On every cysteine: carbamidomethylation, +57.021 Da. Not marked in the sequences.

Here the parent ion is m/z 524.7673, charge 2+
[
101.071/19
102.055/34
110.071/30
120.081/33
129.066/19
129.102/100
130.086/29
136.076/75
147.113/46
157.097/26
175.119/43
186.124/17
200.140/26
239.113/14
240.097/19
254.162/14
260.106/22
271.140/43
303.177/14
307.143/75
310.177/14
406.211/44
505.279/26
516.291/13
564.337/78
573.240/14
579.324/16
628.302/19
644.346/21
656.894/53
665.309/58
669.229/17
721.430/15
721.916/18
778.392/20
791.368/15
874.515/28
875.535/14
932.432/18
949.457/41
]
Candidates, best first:
  VGNLCVVCK (confidence 99%)
Monoisotopic mass: 1047.5205 Da | Precursor mass error: -0.5 ppm | Matched intensity: 44% | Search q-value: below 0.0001
Identified fragments:
ion	m/z
y1	147.113
y2	307.143
y3	406.211
y4	505.279
y5	665.309
y6	778.392
y8	949.457
b2	157.097
b3	271.140
y1-NH3	130.086
y8-NH3	932.432
a2	129.102
CV internal	260.106

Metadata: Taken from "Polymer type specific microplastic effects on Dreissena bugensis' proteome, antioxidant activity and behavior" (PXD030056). Source organism: Dreissena rostriformis bugensis. Sample details: material: digestive gland. The enzyme used for digestion was trypsin. The data come from Q Exactive HF-X.